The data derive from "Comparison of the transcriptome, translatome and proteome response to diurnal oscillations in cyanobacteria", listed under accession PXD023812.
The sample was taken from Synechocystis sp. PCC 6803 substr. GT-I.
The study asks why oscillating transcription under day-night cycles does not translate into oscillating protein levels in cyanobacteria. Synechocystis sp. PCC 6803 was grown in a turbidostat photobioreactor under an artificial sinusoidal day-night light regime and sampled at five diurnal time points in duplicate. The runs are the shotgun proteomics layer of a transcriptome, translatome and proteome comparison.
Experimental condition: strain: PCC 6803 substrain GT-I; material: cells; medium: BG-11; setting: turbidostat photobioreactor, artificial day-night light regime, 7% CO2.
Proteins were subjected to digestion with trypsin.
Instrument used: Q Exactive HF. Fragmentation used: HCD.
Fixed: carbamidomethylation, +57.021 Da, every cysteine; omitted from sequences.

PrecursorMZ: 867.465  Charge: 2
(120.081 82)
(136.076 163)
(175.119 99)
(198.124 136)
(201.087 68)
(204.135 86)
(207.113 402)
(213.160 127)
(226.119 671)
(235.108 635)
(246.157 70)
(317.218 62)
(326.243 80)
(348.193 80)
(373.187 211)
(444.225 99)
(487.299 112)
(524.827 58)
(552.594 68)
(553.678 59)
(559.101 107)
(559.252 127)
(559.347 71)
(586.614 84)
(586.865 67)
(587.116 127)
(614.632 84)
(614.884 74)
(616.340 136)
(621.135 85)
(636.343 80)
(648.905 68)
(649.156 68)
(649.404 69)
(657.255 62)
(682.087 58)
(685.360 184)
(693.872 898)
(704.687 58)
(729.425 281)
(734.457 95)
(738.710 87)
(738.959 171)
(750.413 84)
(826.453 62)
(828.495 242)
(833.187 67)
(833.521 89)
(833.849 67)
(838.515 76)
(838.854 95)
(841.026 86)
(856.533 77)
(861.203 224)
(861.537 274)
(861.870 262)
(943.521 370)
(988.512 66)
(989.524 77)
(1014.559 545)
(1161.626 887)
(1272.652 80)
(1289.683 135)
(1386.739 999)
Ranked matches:
1) AYLPQFADVLEQLAR: 99%
Modifications: none
Elemental formula: C80H124N20O23
Share of listed intensity explained: 70%
Bond coverage: 12 of 14
Organism: Synechocystis sp.
Neutral mass: 1732.915 Da
Peak labels: immonium F = 120.08, immonium Y = 136.08, y1 = 175.12, internal PQ-CO = 198.12, a2 = 207.11, internal VL = 213.16, internal PQ = 226.12, b2 = 235.11, y2 = 246.16, b3 = 348.19, internal PQF = 373.19, internal PQFA = 444.23, y4 = 487.30, internal PQFAD = 559.25, y5 = 616.34, y11-H2O++ = 636.34, y12-NH3++ = 685.36, y12++ = 693.87, y6 = 729.43, y13++ = 750.41, y7 = 828.50, y8 = 943.52, y9 = 1014.56, y10 = 1161.63, y11-NH3 = 1272.65, y11 = 1289.68, y12 = 1386.74